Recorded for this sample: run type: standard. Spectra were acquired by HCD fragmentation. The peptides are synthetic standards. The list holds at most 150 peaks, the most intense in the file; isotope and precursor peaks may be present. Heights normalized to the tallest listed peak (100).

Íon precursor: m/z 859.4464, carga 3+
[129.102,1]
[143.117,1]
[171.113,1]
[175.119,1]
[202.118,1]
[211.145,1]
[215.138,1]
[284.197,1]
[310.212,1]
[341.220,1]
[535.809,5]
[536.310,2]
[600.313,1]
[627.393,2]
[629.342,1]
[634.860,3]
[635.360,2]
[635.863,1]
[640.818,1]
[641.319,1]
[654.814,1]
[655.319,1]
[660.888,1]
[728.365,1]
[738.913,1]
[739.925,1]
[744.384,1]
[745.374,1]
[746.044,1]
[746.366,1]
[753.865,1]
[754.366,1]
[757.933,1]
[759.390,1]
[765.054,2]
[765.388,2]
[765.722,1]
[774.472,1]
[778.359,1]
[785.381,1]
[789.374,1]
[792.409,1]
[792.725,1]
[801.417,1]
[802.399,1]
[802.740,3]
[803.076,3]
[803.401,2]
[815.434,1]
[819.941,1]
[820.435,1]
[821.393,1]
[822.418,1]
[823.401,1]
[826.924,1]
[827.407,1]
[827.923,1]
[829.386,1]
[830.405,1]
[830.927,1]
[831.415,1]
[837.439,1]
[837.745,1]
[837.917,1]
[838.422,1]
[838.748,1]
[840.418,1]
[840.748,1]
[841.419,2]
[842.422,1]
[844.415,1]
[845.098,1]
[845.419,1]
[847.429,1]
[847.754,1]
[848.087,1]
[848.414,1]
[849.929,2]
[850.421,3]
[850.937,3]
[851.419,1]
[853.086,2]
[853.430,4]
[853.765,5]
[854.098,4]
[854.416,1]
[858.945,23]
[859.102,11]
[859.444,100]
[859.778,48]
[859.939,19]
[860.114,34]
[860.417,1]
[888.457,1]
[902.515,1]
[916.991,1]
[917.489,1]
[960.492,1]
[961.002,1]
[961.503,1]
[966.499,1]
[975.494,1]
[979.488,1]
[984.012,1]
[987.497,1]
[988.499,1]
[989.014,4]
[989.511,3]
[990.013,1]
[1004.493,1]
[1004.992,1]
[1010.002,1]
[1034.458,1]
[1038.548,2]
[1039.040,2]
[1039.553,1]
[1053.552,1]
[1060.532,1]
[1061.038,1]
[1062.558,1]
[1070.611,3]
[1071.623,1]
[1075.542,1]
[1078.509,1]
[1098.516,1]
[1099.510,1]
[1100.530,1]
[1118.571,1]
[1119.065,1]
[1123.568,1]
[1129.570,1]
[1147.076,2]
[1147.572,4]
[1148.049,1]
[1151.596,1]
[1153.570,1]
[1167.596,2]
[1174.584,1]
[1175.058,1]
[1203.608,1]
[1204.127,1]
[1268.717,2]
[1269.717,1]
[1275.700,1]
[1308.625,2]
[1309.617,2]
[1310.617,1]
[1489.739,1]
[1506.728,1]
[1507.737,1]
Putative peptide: GLLGC(cam)VGSGHC(cam)PLPTPAQFPKVQR
Reliability: 0.99
Alternatives: none
Molecular formula: C113H182N34O31S2
Observed mass: 2575.317 Da
Stretches of unproven order: G1-L2, C11-L13, P14-T15, P20-Q23
Fragment assignments: 175.119 [y1+], 627.393 [y5+], 774.472 [y6+], 902.515 [y7+], 1070.611 [y9+], 535.809 [y9++], 1268.717 [y11+], 634.860 [y11++], 819.941 [y14++], 888.457 [y15++], 916.991 [y16++], 960.492 [y17++], 989.014 [y18++], 1038.548 [y19++], 1118.571 [y20++], 1147.076 [y21++], 765.054 [y21+++], 1203.608 [y22++], 802.740 [y22+++], 171.113 [b2+], 284.197 [b3+], 341.220 [b4+], 600.313 [b6+], 744.384 [b8+], 1308.625 [b13+], 654.814 [b13++], 1506.728 [b15+], 753.865 [b15++], 802.399 [b16++], 837.917 [b17++], 143.117 [a2+], 853.430 [precursor-H2O+++], 859.444 [precursor+++], 211.145 [internal-PL], 536.310 [y9++ 13C], 635.360 [y11++ 13C], 635.863 [y11++ 13C2], 655.319 [b13++ 13C], 754.366 [b15++ 13C], 765.388 [y21+++ 13C], 765.722 [y21+++ 13C2], 803.076 [y22+++ 13C], 820.435 [y14++ 13C], 853.765 [precursor-H2O+++ 13C], 854.098 [precursor-H2O+++ 13C2], 859.778 [precursor+++ 13C], 860.114 [precursor+++ 13C2], 917.489 [y16++ 13C], 961.002 [y17++ 13C], 961.503 [y17++ 13C2], 989.511 [y18++ 13C], 990.013 [y18++ 13C2], 1071.623 [y9+ 13C], 1119.065 [y20++ 13C], 1147.572 [y21++ 13C], 1269.717 [y11+ 13C], 1309.617 [b13+ 13C], 1310.617 [b13+ 13C2], 1507.737 [b15+ 13C]